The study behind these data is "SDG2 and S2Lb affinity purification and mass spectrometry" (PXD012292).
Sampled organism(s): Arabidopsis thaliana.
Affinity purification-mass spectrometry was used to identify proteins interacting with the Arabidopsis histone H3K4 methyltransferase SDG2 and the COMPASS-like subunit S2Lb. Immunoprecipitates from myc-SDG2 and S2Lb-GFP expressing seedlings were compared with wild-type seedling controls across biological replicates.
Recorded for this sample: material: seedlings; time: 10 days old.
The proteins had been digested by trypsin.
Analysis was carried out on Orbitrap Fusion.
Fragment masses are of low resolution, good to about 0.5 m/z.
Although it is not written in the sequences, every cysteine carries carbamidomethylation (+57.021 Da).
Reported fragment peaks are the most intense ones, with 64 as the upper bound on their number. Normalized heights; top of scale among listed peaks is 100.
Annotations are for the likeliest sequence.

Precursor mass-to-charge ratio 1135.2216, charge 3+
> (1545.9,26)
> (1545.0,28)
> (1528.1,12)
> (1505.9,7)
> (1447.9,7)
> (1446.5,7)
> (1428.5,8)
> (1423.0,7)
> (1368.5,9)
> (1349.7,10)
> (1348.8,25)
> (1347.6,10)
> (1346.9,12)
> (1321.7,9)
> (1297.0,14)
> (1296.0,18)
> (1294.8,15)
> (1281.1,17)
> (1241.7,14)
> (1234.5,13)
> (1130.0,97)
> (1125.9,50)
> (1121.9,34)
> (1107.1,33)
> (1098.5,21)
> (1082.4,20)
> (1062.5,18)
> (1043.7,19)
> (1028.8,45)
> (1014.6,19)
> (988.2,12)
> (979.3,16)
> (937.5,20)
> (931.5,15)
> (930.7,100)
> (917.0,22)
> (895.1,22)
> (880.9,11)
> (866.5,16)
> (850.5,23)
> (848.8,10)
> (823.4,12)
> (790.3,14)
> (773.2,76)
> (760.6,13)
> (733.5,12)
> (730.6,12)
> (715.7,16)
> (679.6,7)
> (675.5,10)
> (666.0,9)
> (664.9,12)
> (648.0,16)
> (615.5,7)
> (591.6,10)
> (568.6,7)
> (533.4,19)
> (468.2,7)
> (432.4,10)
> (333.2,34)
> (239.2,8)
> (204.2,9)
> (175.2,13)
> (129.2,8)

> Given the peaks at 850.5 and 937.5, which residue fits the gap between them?
With a residue mass of 87.0, serine (S) matches the gap of 87.0.

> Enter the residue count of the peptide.
Residues: 32.

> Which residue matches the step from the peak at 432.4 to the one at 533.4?
That is a gap of 101.0, so it matches threonine (T) (residue mass 101.0).

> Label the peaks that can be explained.
175.2 -> y1, 239.2 -> b2-17, 333.2 -> y3, 432.4 -> y4, 468.2 -> y9^2+, 533.4 -> y5, 664.9 -> b12^2+, 733.5 -> y7, 773.2 -> y14^2+, 850.5 -> b8, 866.5 -> b16^2+, 895.1 -> b17^2+, 930.7 -> b18^2+, 937.5 -> b9, 979.3 -> b19^2+ or y19-18^2+, 988.2 -> y19^2+, 1028.8 -> b20^2+, 1043.7 -> b30^3+, 1121.9 -> b21^2+, 1234.5 -> y23^2+, 1348.8 -> y12, 1349.7 -> y12 isotope, 1447.9 -> y13

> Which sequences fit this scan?
VRPSSAHDSPFFTTNSGAPVWNNNSSLTVGTR (high)

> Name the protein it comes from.
Catalase-1 (CAT1, Q96528), residues 6 to 37 (not unique: other genes encoding it, 1).

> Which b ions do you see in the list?
b8, b9, b12, b16, b17, b18, b20, b21 and b30.

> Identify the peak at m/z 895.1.
m/z 895.1 represents b17^2+, namely the first 17 residues (VRPSSAHDSPFFTTNSG), charge 2+.

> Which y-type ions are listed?
y1, y3, y4, y5, y7, y9, y12, y13, y14, y19 and y23.